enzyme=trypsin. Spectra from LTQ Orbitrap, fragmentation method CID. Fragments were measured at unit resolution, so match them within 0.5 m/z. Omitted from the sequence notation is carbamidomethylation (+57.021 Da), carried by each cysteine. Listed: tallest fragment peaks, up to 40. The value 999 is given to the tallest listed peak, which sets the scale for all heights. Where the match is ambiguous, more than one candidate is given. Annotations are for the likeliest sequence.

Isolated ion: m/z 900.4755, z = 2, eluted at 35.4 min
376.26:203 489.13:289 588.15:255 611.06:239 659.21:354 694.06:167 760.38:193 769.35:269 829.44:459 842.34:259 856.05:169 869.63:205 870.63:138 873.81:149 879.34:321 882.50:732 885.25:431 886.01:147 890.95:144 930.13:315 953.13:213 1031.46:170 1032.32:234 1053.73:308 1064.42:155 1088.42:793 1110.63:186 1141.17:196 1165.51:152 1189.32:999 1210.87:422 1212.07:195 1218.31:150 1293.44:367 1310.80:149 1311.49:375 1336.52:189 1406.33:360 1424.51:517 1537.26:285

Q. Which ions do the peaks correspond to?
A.
  1189.32 y12
  1088.42 y11
  1424.51 b14
  829.44 y8
  1311.49 b13
  1293.44 b13-H2O
  659.21 y6
  489.13 y4
  769.35 y15^2 or b7
  588.15 y5
  611.06 b5
  760.38 y15-H2O^2
  1336.52 y13
  1031.46 y10
  694.06 b6-H2O

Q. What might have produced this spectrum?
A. YVSNFTGTTGLAVITQK (highly likely, 90%)